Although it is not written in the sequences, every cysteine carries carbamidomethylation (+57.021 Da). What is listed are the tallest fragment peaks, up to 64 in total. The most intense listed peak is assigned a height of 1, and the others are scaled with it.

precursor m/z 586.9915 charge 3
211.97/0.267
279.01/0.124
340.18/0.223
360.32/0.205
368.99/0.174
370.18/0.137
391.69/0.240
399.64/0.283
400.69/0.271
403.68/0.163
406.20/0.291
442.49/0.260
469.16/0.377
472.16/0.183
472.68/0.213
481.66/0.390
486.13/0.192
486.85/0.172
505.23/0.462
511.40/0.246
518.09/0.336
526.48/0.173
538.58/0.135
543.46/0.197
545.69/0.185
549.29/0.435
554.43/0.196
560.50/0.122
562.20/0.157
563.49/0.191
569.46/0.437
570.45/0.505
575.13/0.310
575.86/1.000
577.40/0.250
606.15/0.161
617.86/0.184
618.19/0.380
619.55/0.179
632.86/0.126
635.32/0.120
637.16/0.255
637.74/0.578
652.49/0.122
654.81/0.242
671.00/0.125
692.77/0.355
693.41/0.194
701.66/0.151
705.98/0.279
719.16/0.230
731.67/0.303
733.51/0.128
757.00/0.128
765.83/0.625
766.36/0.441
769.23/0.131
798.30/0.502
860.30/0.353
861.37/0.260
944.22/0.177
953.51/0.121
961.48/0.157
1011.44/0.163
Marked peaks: 406.20 is y(4), 505.23 is y(5), 618.19 is y(6), 731.67 is y(7), 860.30 is y(8), 961.48 is y(9), 481.66 is y(9)(2+), 637.74 is y(12)(2+), 765.83 is y(14)(2+), 549.29 is y(15)(3+), 486.13 is b(4), 798.30 is b(7), 399.64 is b(7)(2+), 211.97 is b(2)-NH3, 340.18 is b(3)-NH3, 469.16 is b(4)-NH3
Candidate peptides:
- NNKEPSKTELLVTGTK | 0.99
Modifications: none
Calculated mass: 1757.9523 Da
Bonds covered: 9 of 15
Neutral mass: 1757.953 Da
Residues the ladder does not order: K3-E4, P5-K7, T13-K16

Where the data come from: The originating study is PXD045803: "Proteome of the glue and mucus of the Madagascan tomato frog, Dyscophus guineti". The sample under study is from Dyscophus guineti. The sample: time: adult. The protease used was trypsin. Spectrometer: Q Exactive. Fragments were measured at unit resolution, so match them within 0.5 m/z.